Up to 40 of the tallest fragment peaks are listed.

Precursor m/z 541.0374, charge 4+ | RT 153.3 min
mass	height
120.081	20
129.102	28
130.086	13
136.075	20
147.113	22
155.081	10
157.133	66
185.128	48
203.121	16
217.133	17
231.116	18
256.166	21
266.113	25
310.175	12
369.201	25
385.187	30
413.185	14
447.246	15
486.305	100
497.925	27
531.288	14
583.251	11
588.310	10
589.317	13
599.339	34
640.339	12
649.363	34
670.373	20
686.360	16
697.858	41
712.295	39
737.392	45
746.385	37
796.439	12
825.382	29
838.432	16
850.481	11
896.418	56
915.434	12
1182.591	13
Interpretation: KEVELAPGASDRVTMPVAYK (0.90)
Theoretical neutral mass: 2160.1249 Da
Share of listed intensity explained: 25%
Cleavages seen: 5 of 19
Neutral mass: 2160.120 Da
Order not fixed by the main ion series: K1-L5, G8-A18
Ions assigned:
129.102,y1-H2O+
130.086,y1-NH3+
136.075,immonium Y
147.113,y1+
310.175,y2+
497.925,y14+++
599.339,b5+
670.373,b6+
697.858,y13++
746.385,y14++

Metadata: Sample: Homo sapiens. Conditions of this sample: material: cell line; strain: PEO4. Digestion enzyme: trypsin. Acquired with HCD fragmentation.